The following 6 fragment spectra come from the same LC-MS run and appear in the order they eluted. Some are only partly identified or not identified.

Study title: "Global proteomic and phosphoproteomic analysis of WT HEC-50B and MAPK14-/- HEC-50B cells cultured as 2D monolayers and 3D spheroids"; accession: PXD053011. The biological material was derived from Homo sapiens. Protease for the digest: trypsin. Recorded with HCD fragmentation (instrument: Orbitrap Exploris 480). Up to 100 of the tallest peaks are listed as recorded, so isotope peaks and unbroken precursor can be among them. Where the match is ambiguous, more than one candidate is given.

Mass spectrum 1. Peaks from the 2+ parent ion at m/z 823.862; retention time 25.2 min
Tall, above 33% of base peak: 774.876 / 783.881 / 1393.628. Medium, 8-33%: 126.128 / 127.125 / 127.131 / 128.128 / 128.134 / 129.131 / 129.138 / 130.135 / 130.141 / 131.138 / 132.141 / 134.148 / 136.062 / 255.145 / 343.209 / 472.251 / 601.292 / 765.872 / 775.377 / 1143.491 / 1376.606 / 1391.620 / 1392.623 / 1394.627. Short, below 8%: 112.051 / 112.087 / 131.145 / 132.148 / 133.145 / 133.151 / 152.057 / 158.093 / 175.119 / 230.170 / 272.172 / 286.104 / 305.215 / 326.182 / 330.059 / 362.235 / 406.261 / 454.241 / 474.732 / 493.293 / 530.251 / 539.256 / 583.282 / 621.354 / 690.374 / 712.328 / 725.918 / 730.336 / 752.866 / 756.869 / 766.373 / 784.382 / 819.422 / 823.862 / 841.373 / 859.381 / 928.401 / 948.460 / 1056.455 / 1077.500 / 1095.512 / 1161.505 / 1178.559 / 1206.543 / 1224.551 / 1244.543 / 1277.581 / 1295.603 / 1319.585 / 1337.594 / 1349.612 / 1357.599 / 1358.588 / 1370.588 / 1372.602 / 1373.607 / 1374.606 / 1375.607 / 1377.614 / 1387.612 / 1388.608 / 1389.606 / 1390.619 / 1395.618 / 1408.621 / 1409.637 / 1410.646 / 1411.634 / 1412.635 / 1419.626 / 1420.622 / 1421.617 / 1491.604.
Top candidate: (tmtpro)-TSQS(ph)EEEEAPR
Reliability: 99%
Ions assigned: parent-H3PO4^2 = 774.876; reporter = 128.134; reporter = 130.135; reporter = 127.131; reporter = 129.138; reporter = 128.128; reporter = 129.131; parent-H3PO4^2 isotope = 775.377; reporter = 130.141; reporter = 126.128; y3 = 343.209; reporter = 131.138; reporter = 127.125; reporter = 132.141; y2-NH3 = 255.145; y4 = 472.251; y5 = 601.292; y10-H3PO4 = 1143.491; reporter = 134.148; y6 = 730.336; reporter = 131.145; y2 = 272.172; reporter = 133.145; b1 = 406.261; b8-H3PO4 = 1206.543; y7 = 859.381; parent^2 = 823.862; b4-H3PO4 = 690.374; reporter = 133.151; y1 = 175.119; y8-H3PO4 = 928.401; b9-H3PO4 = 1277.581; b3 = 621.354; b7-H3PO4 = 1077.500; tag ion = 305.215; reporter = 132.148; b2 = 493.293; b5-H3PO4 = 819.422; y3-NH3 = 326.182; y9-H3PO4 = 1056.455; y6-H2O = 712.328; y1-NH3 = 158.093; b6-H3PO4 = 948.460; immonium R-NH3 = 112.087; y4-H2O = 454.241; y7-H2O = 841.373; y5-H2O = 583.282

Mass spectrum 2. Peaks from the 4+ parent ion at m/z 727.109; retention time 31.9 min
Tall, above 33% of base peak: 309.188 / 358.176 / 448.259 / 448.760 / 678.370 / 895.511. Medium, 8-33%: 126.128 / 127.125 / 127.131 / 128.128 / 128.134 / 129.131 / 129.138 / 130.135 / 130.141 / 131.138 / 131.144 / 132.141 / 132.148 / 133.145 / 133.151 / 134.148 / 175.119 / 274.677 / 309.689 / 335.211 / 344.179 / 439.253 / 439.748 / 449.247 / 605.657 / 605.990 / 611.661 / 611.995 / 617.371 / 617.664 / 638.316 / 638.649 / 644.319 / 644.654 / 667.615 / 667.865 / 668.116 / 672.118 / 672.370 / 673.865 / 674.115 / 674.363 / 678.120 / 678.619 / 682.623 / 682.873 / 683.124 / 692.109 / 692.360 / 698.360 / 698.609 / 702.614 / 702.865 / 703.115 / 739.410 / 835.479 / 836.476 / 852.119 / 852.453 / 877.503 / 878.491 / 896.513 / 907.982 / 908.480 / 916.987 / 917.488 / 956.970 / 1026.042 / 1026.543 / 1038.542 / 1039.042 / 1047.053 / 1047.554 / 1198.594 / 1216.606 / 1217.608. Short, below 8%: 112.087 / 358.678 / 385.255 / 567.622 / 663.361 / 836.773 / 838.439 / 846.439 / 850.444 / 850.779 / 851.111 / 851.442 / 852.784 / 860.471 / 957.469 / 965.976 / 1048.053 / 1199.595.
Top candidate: (tmtpro)-SRS(ph)PITTNHRPS(ph)PDPEQRPLR
Reliability: 70%
Close rivals: (tmtpro)-SRS(ph)PIT(ph)TNHRPSPDPEQRPLR 15%; (tmtpro)-SRS(ph)PITT(ph)NHRPSPDPEQRPLR 5%
Ions assigned under the best match: y7^2 = 448.259; b3-H3PO4^2 = 309.188; b3^2 = 358.176; y7 = 895.511; y7^2 isotope = 448.760; parent-H3PO4^4 isotope = 702.865; parent-H3PO4^4 = 702.614; y18-H3PO4^2 isotope = 1047.554; y7-NH3 = 878.491; y7-H2O = 877.503; reporter = 132.141; y18-H3PO4^2 = 1047.053; y5^2 = 335.211; parent-H3PO4^4 2nd isotope = 703.115; reporter = 132.148; reporter = 131.144; reporter = 133.151; y7-H2O^2 = 439.253; reporter = 133.145; y7 isotope = 896.513; reporter = 134.148; b2^2 = 274.677; reporter = 127.125; reporter = 130.141; b3-H3PO4 = 617.371; reporter = 131.138; reporter = 126.128; reporter = 128.134; reporter = 127.131; reporter = 129.131; reporter = 129.138; reporter = 130.135; y1 = 175.119; y7-NH3^2 = 439.748; reporter = 128.128; b3-H3PO4^2 isotope = 309.689; b14-H3PO4^2 = 956.970; b3^2 isotope = 358.678; b14-H3PO4^2 isotope = 957.469; y3 = 385.255; y18-H3PO4^2 2nd isotope = 1048.053; immonium R-NH3 = 112.087

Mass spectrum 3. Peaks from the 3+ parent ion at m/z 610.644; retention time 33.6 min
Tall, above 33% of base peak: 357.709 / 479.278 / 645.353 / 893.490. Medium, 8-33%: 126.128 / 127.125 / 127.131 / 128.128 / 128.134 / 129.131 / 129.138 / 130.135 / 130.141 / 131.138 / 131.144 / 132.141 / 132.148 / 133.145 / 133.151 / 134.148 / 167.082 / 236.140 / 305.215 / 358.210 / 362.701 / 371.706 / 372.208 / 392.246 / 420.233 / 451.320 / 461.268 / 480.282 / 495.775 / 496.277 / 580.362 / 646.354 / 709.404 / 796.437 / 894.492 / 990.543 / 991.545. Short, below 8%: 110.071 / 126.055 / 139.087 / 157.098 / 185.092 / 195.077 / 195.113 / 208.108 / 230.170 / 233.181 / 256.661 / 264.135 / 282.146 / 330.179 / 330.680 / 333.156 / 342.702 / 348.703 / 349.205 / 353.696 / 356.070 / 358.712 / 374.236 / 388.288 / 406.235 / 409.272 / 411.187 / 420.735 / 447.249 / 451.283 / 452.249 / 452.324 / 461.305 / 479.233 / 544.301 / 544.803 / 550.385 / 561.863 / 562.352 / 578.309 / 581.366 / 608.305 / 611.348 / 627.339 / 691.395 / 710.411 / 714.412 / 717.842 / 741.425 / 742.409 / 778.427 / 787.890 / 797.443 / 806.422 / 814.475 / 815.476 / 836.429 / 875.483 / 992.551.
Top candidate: (tmtpro)-SSPS(ph)PPPSEEK(tmtpro)
Reliability: 99%
Ions assigned: b2 = 479.278; y5 = 893.490; b4-H3PO4 = 645.353; y1 = 451.320; y6 = 990.543; reporter = 132.141; reporter = 131.144; reporter = 131.138; reporter = 133.145; reporter = 134.148; reporter = 127.131; b1 = 392.246; reporter = 132.148; y6^2 = 495.775; reporter = 128.134; reporter = 130.135; y5 isotope = 894.492; reporter = 130.141; reporter = 128.128; reporter = 133.151; reporter = 126.128; reporter = 129.138; reporter = 127.125; SP-H2O internal = 167.082; reporter = 129.131; y2 = 580.362; y4 = 796.437; b2-H2O = 461.268; y6^2 isotope = 496.277; y6 isotope = 991.545; b4-H3PO4 isotope = 646.354; tag ion = 305.215; b2 isotope = 480.282; y3 = 709.404; y7^2 = 544.301; a2 = 451.283; y4 isotope = 797.443; y5^2 = 447.249; y1 isotope = 452.324; PPS-H2O internal = 264.135; b5-H3PO4 = 742.409; y2-H2O = 562.352; y2 isotope = 581.366; y5-H2O = 875.483; y4-H2O = 778.427; PPS internal = 282.146; y7^2 isotope = 544.803; y3 isotope = 710.411; y3-H2O = 691.395; y9-H3PO4^2 = 627.339; SP-CO internal = 157.098; PP internal = 195.113; y6 2nd isotope = 992.551; PPSE internal = 411.187; SP internal = 185.092

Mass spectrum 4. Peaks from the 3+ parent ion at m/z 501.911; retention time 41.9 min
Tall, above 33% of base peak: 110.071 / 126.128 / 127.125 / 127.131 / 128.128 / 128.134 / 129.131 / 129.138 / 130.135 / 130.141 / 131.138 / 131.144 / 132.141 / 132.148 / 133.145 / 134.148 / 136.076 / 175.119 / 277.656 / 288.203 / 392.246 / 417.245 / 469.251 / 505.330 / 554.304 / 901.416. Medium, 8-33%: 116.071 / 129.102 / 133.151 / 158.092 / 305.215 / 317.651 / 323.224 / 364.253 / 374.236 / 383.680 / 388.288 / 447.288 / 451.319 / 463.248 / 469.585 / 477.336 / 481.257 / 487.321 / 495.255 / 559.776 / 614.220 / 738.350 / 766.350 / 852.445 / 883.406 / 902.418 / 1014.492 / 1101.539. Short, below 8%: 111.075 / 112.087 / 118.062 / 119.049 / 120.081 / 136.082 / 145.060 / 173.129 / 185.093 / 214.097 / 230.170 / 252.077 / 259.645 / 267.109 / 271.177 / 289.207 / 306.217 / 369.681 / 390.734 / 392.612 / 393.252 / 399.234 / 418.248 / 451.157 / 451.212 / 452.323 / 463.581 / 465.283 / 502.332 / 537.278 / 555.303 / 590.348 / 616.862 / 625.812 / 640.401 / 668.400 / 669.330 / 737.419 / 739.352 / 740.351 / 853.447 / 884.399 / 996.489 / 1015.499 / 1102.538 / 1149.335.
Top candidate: (tmtpro)-SLYS(ph)DHELR
Reliability: 99%
Ions assigned: b1 = 392.246; immonium Y = 136.076; y4 = 554.304; immonium H = 110.071; y7-H3PO4 = 901.416; reporter = 127.131; b2 = 505.330; y2 = 288.203; reporter = 130.135; reporter = 132.141; reporter = 128.134; y3 = 417.245; reporter = 128.128; parent-H3PO4^3 = 469.251; reporter = 130.141; reporter = 127.125; reporter = 129.138; reporter = 131.138; reporter = 126.128; reporter = 131.144; reporter = 134.148; y1 = 175.119; reporter = 129.131; reporter = 133.145; reporter = 132.148; y4^2 = 277.656; b5-H3PO4 = 852.445; y8-H3PO4 = 1014.492; y6-H3PO4 = 738.350; reporter = 133.151; tag ion = 305.215; parent-H3PO4^3 isotope = 469.585; b6-H3PO4^2 = 495.255; y7-H3PO4 isotope = 902.418; b2-H2O = 487.321; a2 = 477.336; a1 = 364.253; y1-NH3 = 158.092; b7-H3PO4^2 = 559.776; immonium R-NH3 = 112.087; HE internal = 267.109; y4 isotope = 555.303; y3 isotope = 418.248; y6-H3PO4^2 = 369.681; y8-H3PO4 isotope = 1015.499; y2 isotope = 289.207; y4-NH3 = 537.278; y5 = 669.330; b5-H3PO4 isotope = 853.447; y6-H3PO4 isotope = 739.352; b3 = 668.400; b1 isotope = 393.252; y7-H3PO4^2 = 451.212; a3 = 640.401; immonium H isotope = 111.075; y6-H3PO4 2nd isotope = 740.351; b4-H3PO4 = 737.419; y2-NH3 = 271.177; y3-H2O = 399.234; tag ion isotope = 306.217

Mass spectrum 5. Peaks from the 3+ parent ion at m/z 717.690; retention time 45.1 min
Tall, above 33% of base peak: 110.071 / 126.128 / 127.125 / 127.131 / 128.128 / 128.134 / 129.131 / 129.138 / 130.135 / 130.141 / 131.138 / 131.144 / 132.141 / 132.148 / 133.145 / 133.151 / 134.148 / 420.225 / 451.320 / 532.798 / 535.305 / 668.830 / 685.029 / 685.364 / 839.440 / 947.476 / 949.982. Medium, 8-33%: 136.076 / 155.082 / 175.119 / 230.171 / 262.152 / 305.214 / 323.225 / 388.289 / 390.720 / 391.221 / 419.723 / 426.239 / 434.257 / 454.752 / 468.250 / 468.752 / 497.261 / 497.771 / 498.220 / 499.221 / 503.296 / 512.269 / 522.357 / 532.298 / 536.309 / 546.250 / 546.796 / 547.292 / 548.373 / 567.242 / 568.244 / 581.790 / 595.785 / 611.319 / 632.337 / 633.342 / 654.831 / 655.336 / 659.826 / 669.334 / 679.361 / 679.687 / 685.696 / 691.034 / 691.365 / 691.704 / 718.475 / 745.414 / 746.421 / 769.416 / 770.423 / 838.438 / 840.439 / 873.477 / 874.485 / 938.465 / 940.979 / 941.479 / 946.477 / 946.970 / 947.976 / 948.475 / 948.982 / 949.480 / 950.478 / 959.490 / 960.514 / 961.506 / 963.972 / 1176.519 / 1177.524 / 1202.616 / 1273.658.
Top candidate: (tmtpro)-RSYS(ph)AGNASQLEQLSR
Reliability: 90%
Close rivals: (tmtpro)-RS(ph)YSAGNASQLEQLSR 10%
Ions assigned under the best match: parent-H3PO4^3 isotope = 685.364; reporter = 132.148; reporter = 132.141; reporter = 131.144; reporter = 133.151; reporter = 134.148; reporter = 133.145; reporter = 131.138; reporter = 128.128; reporter = 126.128; reporter = 130.135; reporter = 130.141; reporter = 129.138; reporter = 127.125; reporter = 127.131; reporter = 128.134; reporter = 129.131; parent-H3PO4^3 = 685.029; parent-H3PO4^3 2nd isotope = 685.696; b4-H3PO4^2 = 390.720; y8 = 960.514; y1 = 175.119; tag ion = 305.214; y5 = 632.337; y6 = 745.414; b10-H3PO4^2 = 654.831; y4 = 503.296; b6-H3PO4^2 = 454.752; y7 = 873.477; b5-H3PO4^2 = 426.239; y2 = 262.152; y5 isotope = 633.342; y11 = 1202.616; b4-H3PO4^2 isotope = 391.221; immonium Y = 136.076; y6 isotope = 746.421; b10-H3PO4^2 isotope = 655.336; y7 isotope = 874.485; y12 = 1273.658

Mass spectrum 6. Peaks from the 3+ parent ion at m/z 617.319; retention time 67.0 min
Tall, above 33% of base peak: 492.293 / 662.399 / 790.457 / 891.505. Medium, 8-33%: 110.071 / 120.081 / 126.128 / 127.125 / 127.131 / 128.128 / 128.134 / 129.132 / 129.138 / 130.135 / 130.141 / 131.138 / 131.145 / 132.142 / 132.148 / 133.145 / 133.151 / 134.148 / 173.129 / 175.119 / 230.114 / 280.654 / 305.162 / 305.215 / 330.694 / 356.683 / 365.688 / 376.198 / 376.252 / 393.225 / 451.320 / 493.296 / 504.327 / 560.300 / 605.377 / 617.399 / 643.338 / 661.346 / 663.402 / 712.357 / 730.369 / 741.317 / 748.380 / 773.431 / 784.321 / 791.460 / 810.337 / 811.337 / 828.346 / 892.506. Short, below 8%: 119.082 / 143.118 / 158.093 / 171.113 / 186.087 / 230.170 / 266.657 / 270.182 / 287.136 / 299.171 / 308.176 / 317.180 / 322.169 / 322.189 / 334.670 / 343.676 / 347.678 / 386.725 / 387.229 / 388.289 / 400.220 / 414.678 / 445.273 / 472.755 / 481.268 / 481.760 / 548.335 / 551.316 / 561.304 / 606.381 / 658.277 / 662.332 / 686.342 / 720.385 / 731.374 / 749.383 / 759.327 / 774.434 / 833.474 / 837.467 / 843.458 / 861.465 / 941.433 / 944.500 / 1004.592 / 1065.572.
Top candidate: (tmtpro)-AS(ph)DTSLTQGIVAFR
Reliability: 99%
Ions assigned: y6 = 662.399; y8 = 891.505; y7 = 790.457; y4 = 492.293; y6 isotope = 663.402; b3-H3PO4 = 560.300; b5-H3PO4 = 748.380; reporter = 132.142; y7 isotope = 791.460; reporter = 133.145; b5-H2O = 828.346; y8 isotope = 892.506; y7-NH3 = 773.431; y3 = 393.225; y1 = 175.119; reporter = 134.148; b4-H3PO4 = 661.346; y5 = 605.377; reporter = 128.134; reporter = 129.132; reporter = 130.141; reporter = 131.138; reporter = 127.131; reporter = 131.145; reporter = 129.138; immonium F = 120.081; reporter = 130.135; reporter = 127.125; reporter = 128.128; reporter = 126.128; reporter = 132.148; b1 = 376.252; y4 isotope = 493.296; reporter = 133.151; y2-NH3 = 305.162; TQ internal = 230.114; y3-NH3 = 376.198; tag ion = 305.215; b4-H2O = 741.317; b3 = 658.277; b5-H3PO4 isotope = 749.383; b6-H3PO4 = 861.465; y2 = 322.189; y7-NH3 isotope = 774.434; y9 = 1004.592; QGI internal = 299.171; b6-H2O = 941.433; b4 = 759.327; GI internal = 171.113; b3-H3PO4 isotope = 561.304; LTQG internal = 400.220; GIV internal = 270.182; GI-CO internal = 143.118; y1-NH3 = 158.093; b2-H3PO4 = 445.273; y5 isotope = 606.381; QG internal = 186.087; TQG internal = 287.136